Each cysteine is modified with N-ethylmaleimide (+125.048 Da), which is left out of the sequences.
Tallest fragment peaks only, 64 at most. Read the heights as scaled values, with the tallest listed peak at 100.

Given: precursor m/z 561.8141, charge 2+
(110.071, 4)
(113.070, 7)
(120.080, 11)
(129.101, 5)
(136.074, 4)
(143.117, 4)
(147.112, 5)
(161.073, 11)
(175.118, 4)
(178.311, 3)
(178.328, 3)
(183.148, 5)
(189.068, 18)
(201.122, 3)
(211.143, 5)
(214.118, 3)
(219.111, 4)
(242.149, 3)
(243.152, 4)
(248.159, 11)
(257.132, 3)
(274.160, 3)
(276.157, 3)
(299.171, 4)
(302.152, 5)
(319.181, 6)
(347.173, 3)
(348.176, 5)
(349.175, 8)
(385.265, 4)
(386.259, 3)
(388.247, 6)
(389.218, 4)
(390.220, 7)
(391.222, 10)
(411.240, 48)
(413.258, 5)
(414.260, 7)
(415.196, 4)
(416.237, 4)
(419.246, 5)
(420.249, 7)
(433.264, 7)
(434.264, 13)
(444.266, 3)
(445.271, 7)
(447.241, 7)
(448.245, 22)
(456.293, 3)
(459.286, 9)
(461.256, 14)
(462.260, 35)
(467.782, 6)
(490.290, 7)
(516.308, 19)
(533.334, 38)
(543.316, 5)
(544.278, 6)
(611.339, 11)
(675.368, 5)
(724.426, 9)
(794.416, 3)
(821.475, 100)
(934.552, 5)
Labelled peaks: 147.112 y_1; 611.339 y_5; 724.426 y_6; 821.475 y_7; 411.240 y_7++; 934.552 y_8; 467.782 y_8++; 189.068 b_2; 302.152 b_3; 129.101 y_1-H2O; 161.073 a_2; 274.160 a_3; 675.368 int. PLSTYL; 136.074 imm Y
Sequence: GMIPLSTYLK
Chance of being right: 0.98
Modified residues: none; Chemical formula: C52H87N11O14S; Theoretical neutral mass: 1121.6155 Da; Mass error: -1.6 ppm; Cleavages seen: 5 of 9; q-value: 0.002; Order not shown by the fragments: G1-M2, S6-L9

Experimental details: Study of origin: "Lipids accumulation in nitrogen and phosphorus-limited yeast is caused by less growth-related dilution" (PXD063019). Organisms in this study: Yarrowia lipolytica and Rhodotorula toruloides. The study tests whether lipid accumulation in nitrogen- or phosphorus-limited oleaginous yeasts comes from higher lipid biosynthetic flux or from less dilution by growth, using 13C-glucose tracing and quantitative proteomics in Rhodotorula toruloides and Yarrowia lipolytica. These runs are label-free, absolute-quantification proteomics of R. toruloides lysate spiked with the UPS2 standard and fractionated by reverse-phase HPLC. Digestion: trypsin. Note that fragmentation was by HCD.